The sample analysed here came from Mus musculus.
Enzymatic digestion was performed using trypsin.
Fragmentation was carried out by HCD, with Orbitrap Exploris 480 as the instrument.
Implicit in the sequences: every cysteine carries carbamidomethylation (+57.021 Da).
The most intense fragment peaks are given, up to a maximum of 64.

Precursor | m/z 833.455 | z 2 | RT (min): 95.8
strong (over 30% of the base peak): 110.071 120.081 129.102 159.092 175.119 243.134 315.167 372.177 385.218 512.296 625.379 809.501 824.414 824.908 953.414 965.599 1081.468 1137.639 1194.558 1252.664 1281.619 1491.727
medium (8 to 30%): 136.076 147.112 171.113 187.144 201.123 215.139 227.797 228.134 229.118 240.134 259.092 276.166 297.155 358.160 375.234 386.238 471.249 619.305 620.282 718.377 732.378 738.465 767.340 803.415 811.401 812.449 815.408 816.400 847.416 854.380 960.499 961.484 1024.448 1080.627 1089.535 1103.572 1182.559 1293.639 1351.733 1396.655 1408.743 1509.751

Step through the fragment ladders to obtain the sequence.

Neutral precursor mass: 1664.895 Da, from m/z 833.455 at charge 2+.

y series from the C-terminal end, starting value H2O + H+ (19.018):
y1 175.119: +156.101 = R
y2 276.166: +101.047 = T
y3 375.234: +99.068 = V
y4 512.296: +137.062 = H
y5 625.379: +113.083 = L/I
y6 738.465: +113.086 = L/I
y7 809.501: +71.036 = A
y(n) 965.599: +156.098 = a gap consistent with R, or G + V
y(n) 1080.627: +115.028 = D
y(n) 1137.639: +57.012 = G
y(n) 1252.664: +115.025 = D
y(n) 1351.733: +99.069 = V
y(n) 1408.743: +57.010 = G
The whole peptide (MH+) lies 257.16 above the last y ion, matching a gap consistent with R + T

These steps get as far as [257.16 Da]GVDGD[156.098 Da]ALLHVTR, leaving the gaps open. Leu and Ile weigh the same, so both are written L.

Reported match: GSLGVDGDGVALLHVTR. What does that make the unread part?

GSL accounts for the 257.16 gap (calc. 257.138).
GV accounts for the 156.098 gap (calc. 156.090).
The whole peptide comes to 1664.885 Da, against 1664.895 measured.

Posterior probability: 90%
Annotated peaks: 110.071 is immonium H | 175.119 is y1 | 228.134 is int(GVA) | 240.134 is b3-H2O | 276.166 is y2 | 297.155 is b4-H2O | 315.167 is b4 | 375.234 is y3 | 512.296 is y4 | 625.379 is y5 | 738.465 is y6 | 809.501 is y7 | 965.599 is y9 | 1080.627 is y10 | 1137.639 is y11 | 1252.664 is y12 | 1351.733 is y13 | 1408.743 is y14